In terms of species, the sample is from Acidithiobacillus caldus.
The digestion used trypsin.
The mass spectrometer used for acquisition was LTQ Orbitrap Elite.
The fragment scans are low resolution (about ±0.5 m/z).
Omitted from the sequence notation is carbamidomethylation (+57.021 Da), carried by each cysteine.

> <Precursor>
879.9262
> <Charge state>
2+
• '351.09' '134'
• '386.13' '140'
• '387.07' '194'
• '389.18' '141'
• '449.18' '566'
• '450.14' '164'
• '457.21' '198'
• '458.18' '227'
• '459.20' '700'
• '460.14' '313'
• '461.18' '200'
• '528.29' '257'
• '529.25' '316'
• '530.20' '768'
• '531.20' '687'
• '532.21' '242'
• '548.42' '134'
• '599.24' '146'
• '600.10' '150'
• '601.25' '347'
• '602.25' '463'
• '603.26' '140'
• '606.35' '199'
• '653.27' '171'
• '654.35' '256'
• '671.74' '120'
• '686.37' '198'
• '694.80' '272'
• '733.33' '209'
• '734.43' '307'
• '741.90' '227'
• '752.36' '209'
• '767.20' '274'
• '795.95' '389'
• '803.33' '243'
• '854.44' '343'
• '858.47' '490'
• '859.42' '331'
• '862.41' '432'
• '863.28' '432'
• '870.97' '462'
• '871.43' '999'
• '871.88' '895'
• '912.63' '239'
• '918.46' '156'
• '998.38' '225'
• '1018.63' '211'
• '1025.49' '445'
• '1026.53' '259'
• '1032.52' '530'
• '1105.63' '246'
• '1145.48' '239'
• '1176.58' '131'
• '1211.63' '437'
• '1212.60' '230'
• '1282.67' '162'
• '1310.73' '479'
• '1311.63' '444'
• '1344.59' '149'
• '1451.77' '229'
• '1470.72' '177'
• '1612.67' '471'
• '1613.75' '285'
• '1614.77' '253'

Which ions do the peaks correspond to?
  449.18 y4
  548.42 y5
  734.43 y6
  1018.63 y9
  1105.63 y10
  654.35 b5
  854.44 b7
  1025.49 b9
  1211.63 b10
  606.35 b10 2+
  1310.73 b11
  1470.72 b12
  1612.67 b14
  530.20 y5-H2O
  1282.67 a11
  870.97 precursor-H2O 2+
  871.88 precursor-NH3 2+
  450.14 y4 isotope
  1026.53 b9 isotope
  1212.60 b10 isotope
  1311.63 b11 isotope
  1613.75 b14 isotope

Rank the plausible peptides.
NYRGYSLGNWVCAAK (0.99)